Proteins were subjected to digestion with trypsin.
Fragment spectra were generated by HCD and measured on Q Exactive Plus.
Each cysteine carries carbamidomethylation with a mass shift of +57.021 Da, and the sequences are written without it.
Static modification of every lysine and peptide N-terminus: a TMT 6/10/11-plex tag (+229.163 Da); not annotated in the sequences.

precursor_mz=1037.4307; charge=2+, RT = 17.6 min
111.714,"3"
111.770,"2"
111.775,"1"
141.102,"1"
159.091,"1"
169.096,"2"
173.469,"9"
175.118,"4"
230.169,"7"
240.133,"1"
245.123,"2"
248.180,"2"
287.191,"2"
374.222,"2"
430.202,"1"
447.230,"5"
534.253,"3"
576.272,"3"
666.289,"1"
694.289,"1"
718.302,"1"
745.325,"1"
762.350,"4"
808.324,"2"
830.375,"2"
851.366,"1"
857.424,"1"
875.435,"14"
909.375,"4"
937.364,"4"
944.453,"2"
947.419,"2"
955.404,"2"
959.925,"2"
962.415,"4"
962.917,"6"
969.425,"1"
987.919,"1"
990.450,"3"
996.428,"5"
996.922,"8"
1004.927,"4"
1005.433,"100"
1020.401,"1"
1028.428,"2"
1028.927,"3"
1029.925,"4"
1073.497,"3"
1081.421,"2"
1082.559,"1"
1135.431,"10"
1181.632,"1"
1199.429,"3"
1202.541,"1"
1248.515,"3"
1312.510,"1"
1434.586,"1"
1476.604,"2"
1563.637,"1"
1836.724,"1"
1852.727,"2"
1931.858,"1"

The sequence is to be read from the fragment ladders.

The precursor, m/z 1037.4307 with charge state 2+, has neutral mass 2072.847 Da.

Take water plus a proton (19.018) as the start and read the y series from the C-terminus:
y1 175.118: +156.100 = R
y(n) 447.230: +272.112 = a stretch that the mass alone does not identify
y(n) 576.272: +129.042 = E
y(n) 762.350: +186.078 = W
y(n) 875.435: +113.085 = L/I
What is left from the last y ion to MH+: 1198.42 = a stretch that the mass alone does not identify

In the b series, reading runs from the N-terminus and begins at a proton (1.007):
b1 287.191: +286.184 = G with the terminal +229.16
b2 374.222: +87.031 = S
b3 534.253: +160.031 = C(+57.02)
b4 694.289: +160.036 = C(+57.02)
b5 808.324: +114.035 = N
b6 937.364: +129.040 = E
b8 1199.429: +262.065 = a mass that would fit D + M(+15.99), or M + M
b9 1312.510: +113.081 = L/I

So far the sequence reads GSCCNE[262.065 Da]LWE[272.112 Da]R, with masses in place of the unread parts. I and L are not distinguished.

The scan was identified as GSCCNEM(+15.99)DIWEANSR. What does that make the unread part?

262.065: M(+15.99)D, 262.062 by calculation
272.112: ANS, 272.112 by calculation
The whole peptide comes to 2072.855 Da, against 2072.847 measured.

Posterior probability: 0.99
Ion assignments:
159.091	Imm-W
175.118	y1
230.169	tag ion
245.123	y2-NH3
287.191	b1
374.222	b2
430.202	y4-NH3
447.230	y4
534.253	b3
576.272	y5
666.289	a4
694.289	b4
745.325	y6-NH3
762.350	y6
808.324	b5
857.424	y7-H2O
875.435	y7
909.375	a6
937.364	b6
1005.433	prec-CH4SO 2+
1020.401	b7-CH4SO
1028.428	prec-H2O 2+
1028.927	prec-NH3 2+
1073.497	y9-CH4SO
1135.431	b8-CH4SO
1199.429	b8
1202.541	y10-CH4SO
1248.515	b9-CH4SO
1312.510	b9
1434.586	b10-CH4SO
1476.604	y12-CH4SO
1563.637	b11-CH4SO